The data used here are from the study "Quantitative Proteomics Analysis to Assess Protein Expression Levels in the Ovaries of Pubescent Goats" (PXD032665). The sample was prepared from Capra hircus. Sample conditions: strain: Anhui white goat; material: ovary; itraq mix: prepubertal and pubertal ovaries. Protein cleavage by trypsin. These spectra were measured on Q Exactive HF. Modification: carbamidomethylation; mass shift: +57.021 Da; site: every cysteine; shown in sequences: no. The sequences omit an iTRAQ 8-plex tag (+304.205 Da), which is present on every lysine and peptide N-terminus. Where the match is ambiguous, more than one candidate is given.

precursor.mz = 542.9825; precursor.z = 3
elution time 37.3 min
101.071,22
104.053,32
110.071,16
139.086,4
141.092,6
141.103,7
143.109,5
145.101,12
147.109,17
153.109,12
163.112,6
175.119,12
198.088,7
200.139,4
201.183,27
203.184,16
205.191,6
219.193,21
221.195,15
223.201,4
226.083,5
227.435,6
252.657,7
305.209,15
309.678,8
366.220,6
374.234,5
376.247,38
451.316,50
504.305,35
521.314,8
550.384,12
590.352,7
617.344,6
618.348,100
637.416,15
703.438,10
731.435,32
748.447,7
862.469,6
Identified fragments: [(101.071, "immonium Q"), (104.053, "immonium M"), (305.209, "cleaved tag"), (374.234, "y4-H2O^2"), (376.247, "b1"), (451.316, "y1"), (504.305, "b2"), (550.384, "y2"), (590.352, "a3"), (617.344, "y8-H2O^2"), (618.348, "b3"), (637.416, "y3"), (703.438, "a4"), (731.435, "b4"), (748.447, "y4-NH3"), (862.469, "b5")]
Peptide matches:
1. AQNLMQSVK 99%
Modified residues: only the fixed ones
Chemical formula: C56[13C]14H123N19[15N]2O20S
Intensity explained: 62%
Cleavages seen: 8 of 8
Specificity: one end was not made by the enzyme